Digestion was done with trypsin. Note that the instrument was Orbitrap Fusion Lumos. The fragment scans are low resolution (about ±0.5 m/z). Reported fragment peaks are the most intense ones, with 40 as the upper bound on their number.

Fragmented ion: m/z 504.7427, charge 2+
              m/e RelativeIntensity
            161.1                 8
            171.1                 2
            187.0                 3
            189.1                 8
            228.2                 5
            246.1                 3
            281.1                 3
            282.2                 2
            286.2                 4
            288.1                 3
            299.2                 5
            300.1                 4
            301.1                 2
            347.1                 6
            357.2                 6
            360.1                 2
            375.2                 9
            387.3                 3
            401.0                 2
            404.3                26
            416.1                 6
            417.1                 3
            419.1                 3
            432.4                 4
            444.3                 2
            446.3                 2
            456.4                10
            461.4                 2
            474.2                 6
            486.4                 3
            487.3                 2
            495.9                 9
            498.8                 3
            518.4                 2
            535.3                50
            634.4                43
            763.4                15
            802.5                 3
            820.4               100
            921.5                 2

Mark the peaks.
a2 (161.1); b2-H2O (171.1); b2 (189.1); b4-H2O (357.2); b4 (375.2); y4-NH3 (387.3); y4 (404.3); a5 (446.3); b5 (474.2); parent-H2O 2+ (495.9); y5 (535.3); y6 (634.4); y7 (763.4); y8-H2O (802.5); y8 (820.4); y9 (921.5)

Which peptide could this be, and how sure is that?
STGEVMGTAR, firm, 99%

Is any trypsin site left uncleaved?
It has none.

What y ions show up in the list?
y4, y5, y6, y7, y8 and y9.

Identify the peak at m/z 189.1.
m/z 189.1 corresponds to b2, i.e. the first 2 residues (ST), charge 1+.

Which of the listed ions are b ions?
b2, b4 and b5.